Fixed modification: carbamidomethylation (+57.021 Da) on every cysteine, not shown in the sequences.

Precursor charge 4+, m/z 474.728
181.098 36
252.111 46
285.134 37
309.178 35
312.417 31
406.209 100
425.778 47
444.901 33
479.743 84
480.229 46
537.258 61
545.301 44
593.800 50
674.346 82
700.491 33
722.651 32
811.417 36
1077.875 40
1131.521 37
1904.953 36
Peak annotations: 674.35: y5, 811.42: y6, 406.21: y6(2+), 479.74: y7(2+), 537.26: y8(2+), 593.80: y9(2+), 252.11: b2, 480.23: b4
Proposed peptides: {"NHLDTEIDFHEEQIR": "near certain"}
Modified residues: none | Cleavages seen: 7 of 14 | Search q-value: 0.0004 | Protein: ATP synthase F1 subunit epsilon (RvY_18465-1, A0A1D1WBA4) | Order not fixed by the main ion series: N1-H2, L3-D4, T5-E6, E11-R15

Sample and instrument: Organisms in this study: Ramazzottius varieornatus and Hypsibius exemplaris. Experimental condition: material: storage cells; treatment: starved 48 h. Digestion of the proteins employed trypsin. Tandem mass spectra were obtained on Orbitrap Exploris 480 by means of HCD fragmentation.